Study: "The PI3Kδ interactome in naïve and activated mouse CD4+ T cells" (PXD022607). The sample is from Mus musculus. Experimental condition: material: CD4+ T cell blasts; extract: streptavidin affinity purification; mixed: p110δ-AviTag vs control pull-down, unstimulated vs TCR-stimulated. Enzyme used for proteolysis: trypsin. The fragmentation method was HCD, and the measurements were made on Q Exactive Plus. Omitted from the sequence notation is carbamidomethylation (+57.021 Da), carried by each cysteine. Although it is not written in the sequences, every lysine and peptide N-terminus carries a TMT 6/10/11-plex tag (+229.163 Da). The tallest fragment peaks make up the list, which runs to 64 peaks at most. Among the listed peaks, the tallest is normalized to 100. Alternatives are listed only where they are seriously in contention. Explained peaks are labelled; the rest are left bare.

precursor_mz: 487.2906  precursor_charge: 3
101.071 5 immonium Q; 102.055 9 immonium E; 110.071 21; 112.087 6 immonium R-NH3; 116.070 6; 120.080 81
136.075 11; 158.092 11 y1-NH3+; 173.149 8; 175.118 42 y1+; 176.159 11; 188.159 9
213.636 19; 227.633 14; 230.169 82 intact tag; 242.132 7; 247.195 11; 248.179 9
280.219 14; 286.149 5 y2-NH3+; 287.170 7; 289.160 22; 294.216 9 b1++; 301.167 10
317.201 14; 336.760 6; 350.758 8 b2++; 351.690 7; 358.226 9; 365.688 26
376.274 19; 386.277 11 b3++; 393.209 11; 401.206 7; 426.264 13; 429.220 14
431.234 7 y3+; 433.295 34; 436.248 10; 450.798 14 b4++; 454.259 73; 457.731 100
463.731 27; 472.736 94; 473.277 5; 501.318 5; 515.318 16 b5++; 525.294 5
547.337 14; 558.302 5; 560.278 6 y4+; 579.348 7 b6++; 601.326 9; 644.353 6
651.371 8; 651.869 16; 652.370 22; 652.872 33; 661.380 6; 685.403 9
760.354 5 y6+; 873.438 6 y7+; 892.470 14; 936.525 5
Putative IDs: {"KLAEEQQR": "90%"}
Modified residues: only the fixed ones | Mass error: -4.1 ppm | Backbone bonds with an ion: 7 of 7 | Protein: Nucleolar transcription factor 1 (Ubtf, P25976) | Taxon: Mus musculus | Order not fixed by the main ion series: none